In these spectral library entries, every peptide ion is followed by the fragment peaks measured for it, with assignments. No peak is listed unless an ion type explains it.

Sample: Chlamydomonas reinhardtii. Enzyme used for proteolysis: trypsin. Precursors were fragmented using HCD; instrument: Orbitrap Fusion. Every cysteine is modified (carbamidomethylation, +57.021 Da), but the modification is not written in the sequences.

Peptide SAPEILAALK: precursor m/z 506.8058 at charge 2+
130.086,"2" = y1-NH3
131.081,"16" = a2
159.076,"11" = b2
260.196,"7" = y2
331.235,"5" = y3
340.186,"6" = internal-PEI
402.270,"7" = y4
427.770,"100" = y8 2+
515.355,"14" = y5
595.345,"12" = internal-PEILAA
628.440,"19" = y6
757.482,"20" = y7
854.534,"21" = y8
Probability: 99%

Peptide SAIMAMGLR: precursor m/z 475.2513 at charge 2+
131.082,"28" = a2
158.092,"7" = y1-NH3
159.076,"11" = b2
175.119,"26" = y1
271.176,"14" = y2-NH3
272.160,"20" = b3
288.203,"6" = y2
328.198,"9" = y3-NH3
345.224,"10" = y3
547.302,"69" = y5
678.342,"100" = y6
791.427,"29" = y7
Probability: 99%

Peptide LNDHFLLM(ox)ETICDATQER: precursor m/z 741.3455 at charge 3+
120.081,"13" = Imm-F
533.269,"20" = y4
565.270,"14" = b9 2+
604.305,"40" = y5
606.790,"12" = b10-H2O 2+
615.796,"11" = b10 2+
627.287,"18" = b5
719.331,"43" = y6
853.455,"29" = b7
879.363,"100" = y7
992.444,"23" = y8
1000.491,"12" = b8
1129.536,"12" = b9
1230.577,"11" = b10
Probability: 99%